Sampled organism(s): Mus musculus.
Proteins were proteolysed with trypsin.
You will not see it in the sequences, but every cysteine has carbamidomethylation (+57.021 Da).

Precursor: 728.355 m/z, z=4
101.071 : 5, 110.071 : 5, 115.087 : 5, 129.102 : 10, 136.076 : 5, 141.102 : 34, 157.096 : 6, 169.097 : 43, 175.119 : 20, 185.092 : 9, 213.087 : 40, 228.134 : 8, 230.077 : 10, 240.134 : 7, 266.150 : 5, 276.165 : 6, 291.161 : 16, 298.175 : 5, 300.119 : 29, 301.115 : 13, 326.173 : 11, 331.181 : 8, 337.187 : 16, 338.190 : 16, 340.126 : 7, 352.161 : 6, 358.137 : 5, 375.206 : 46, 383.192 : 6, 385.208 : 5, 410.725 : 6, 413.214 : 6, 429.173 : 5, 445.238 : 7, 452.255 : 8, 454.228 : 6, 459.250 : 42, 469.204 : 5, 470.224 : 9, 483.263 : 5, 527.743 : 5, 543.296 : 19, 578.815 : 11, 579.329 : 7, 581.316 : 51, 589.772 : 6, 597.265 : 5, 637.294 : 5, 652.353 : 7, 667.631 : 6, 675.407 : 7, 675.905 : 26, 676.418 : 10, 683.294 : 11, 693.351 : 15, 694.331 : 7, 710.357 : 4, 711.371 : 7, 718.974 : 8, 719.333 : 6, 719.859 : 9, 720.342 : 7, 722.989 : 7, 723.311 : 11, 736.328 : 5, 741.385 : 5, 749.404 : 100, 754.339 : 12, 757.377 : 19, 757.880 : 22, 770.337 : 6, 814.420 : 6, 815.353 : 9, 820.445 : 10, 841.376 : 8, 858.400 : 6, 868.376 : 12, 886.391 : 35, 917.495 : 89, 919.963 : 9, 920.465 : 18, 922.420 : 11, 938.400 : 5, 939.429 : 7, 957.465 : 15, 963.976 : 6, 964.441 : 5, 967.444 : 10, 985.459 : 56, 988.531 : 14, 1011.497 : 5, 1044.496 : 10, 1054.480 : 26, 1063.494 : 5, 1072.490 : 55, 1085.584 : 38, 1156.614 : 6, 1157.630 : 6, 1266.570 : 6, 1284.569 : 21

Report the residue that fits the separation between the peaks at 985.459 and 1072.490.
A residue mass of 87.032, that of serine (S), matches the observed gap of 87.031.

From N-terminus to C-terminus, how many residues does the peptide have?
Its length is 30 residues.

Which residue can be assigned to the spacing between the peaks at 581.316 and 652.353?
Taking the difference yields 71.037, in agreement with alanine (A), residue mass 71.037.

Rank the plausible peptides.
EDEVRDAAVSPDLGAGGDAPAPAPAPAHTR
Reliability: 0.99
Could also be: none

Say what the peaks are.
175.119 y1 +R | 276.165 y2 +T | 581.316 y5 +PAH | 291.161 y5^2+ | 652.353 y6 +A | 749.404 y7 +P | 375.206 y7^2+ | 820.445 y8 +A | 410.725 y8^2+ | 917.495 y9 +P | 459.250 y9^2+ | 988.531 y10 +A | 1085.584 y11 +P | 543.296 y11^2+ | 1156.614 y12 +A | 578.815 y12^2+ | 693.351 y15^2+ +GGD | 757.377 y17^2+ +GA | 919.963 y20^2+ +PDL | 815.353 b7 | 886.391 b8 +A | 985.459 b9 +V | 1072.490 b10 +S | 1284.569 b12 +PD | 719.859 y16-H2O^2+ | 868.376 b8-H2O | 967.444 b9-H2O | 1054.480 b10-H2O | 527.743 b10-H2O^2+ | 1266.570 b12-H2O | 719.333 b14-NH3^2+ | 858.400 a8 | 957.465 a9 | 1044.496 a10 | 141.102 internal AP-CO | 157.096 internal SP-CO | 169.097 internal AP | 185.092 internal SP | 213.087 internal PD | 230.077 internal GGD | 240.134 internal APA | 266.150 internal PAP | 300.119 internal SPD | 301.115 internal AGGD | 326.173 internal PDL | 337.187 internal APAP | 383.192 internal PDLG | 454.228 internal PDLGA | 110.071 imm(H) | 757.880 y17^2+ M+1 | 920.465 y20^2+ M+1

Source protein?
Diacylglycerol O-acyltransferase 1 (Dgat1, Q9Z2A7), residues 31 to 60.